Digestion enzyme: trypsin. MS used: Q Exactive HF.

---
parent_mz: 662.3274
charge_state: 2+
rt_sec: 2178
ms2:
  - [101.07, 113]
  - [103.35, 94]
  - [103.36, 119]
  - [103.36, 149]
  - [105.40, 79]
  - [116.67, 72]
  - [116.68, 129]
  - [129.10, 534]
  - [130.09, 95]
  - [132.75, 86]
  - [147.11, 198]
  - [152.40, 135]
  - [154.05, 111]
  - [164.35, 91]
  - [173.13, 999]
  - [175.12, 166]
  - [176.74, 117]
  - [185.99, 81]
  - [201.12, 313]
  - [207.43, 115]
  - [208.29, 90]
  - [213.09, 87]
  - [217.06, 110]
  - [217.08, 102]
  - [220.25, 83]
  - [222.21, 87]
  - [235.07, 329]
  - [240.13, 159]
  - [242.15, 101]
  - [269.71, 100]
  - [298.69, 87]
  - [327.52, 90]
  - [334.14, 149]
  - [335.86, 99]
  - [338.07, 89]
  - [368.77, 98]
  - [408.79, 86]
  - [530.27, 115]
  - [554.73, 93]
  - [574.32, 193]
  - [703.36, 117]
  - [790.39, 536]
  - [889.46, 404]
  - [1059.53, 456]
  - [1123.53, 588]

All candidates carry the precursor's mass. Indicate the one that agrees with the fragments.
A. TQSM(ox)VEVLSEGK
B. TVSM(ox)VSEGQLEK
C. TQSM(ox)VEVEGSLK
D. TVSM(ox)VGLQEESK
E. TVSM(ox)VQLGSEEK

Select B (TVSM(ox)VSEGQLEK). The b and y ions that match come to 1 for A, 7 for B, 1 for C, 5 for D and 5 for E.

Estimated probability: 99%
Fragment annotation: immonium Q = 101.07; y1-H2O = 129.10; y1-NH3 = 130.09; y1 = 147.11; a2 = 173.13; b2 = 201.12; internal SM(ox)-H2O = 217.06; internal SE = 217.08; internal SM(ox) = 235.07; internal QL = 242.15; internal VSM(ox) = 334.14; y5 = 574.32; y6 = 703.36; y7 = 790.39; y8 = 889.46; y10-CH4SO = 1059.53; y10 = 1123.53